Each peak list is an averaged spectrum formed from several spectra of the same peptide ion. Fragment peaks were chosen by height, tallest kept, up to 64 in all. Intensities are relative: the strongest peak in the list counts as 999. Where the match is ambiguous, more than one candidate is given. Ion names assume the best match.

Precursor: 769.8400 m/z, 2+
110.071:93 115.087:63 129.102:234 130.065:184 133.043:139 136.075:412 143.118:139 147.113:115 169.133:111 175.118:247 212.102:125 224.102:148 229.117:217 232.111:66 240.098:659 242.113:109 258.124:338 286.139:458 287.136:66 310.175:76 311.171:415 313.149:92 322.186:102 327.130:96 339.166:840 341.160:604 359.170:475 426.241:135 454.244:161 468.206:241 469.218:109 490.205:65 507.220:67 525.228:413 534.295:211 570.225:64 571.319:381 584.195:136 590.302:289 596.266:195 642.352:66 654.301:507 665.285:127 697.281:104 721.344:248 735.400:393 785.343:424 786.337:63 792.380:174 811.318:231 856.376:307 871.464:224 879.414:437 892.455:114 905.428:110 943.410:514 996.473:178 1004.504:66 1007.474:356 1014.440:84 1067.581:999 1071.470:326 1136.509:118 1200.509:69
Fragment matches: 339.166 b3 | 240.098 b2 | 943.410 y8 | 654.301 y5 | 286.139 int. VEG | 879.414 y8-64 | 785.343 y6 | 311.171 a3 | 525.228 b5 | 1007.474 y10-64 | 1071.470 y10 | 856.376 y7 | 590.302 y5-64 | 721.344 y6-64 | 175.118 y1 | 468.206 b4 | 596.266 b6 | 792.380 y7-64 | 665.285 b7-18 | 212.102 a2 | 1136.509 y11-64 | 469.218 y3 | 322.186 y2 | 1014.440 y9 | 1200.509 y11 | 507.220 b5-18 | 287.136 int. GASA | 786.337 y6 isotope
Candidates:
* Q[Gln->pyro-Glu]QVEGASAMGQM[Oxidation]FR (very high, 99%)
Modified residues: cyclisation to pyroglutamate on Q1 and oxidation on M12
Intensity explained: 52%
Cleavages seen: 11 of 13
Protein: Protein YdgA (ydgA, P77804)
Protein positions: 437-450

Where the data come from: Sample organism: Escherichia coli. Peptide fragmentation: HCD.